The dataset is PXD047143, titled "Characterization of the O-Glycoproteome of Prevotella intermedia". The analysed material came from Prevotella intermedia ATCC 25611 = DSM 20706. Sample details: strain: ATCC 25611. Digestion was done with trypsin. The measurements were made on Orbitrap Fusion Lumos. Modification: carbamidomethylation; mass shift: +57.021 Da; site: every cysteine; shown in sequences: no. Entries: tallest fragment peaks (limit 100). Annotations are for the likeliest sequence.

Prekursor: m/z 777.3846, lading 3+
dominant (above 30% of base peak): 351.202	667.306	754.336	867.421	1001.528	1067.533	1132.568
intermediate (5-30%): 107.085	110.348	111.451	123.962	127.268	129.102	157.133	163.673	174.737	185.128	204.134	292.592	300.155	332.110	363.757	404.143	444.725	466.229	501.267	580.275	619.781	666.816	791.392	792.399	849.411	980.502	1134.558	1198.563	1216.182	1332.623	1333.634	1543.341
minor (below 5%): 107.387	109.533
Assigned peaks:
- 129.102: y1-H2O
- 157.133: a2
- 185.128: b2
- 204.134: y2
- 300.155: b3
- 351.202: y3
- 404.143: SSND internal
- 444.725: b8²⁺
- 466.229: y4
- 501.267: b9²⁺
- 580.275: y5
- 666.816: b12-H2O²⁺
- 667.306: y6
- 754.336: y7
- 791.392: b7
- 849.411: y8-H2O
- 867.421: y8
- 980.502: y9
- 1001.528: b9
- 1067.533: y10
- 1132.568: b10
- 1332.623: b12-H2O
- 1333.634: b12-H2O 13C
Proposed peptide: IADYKAEPIMMSLLSSNDFGK, firm
Modifications: none
Precursor error: -0.6 ppm
Explained intensity: 79%
Cleavages seen: 15 of 20
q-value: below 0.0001
Residues the ladder does not order: I1-A2, Y4-E7, G20-K21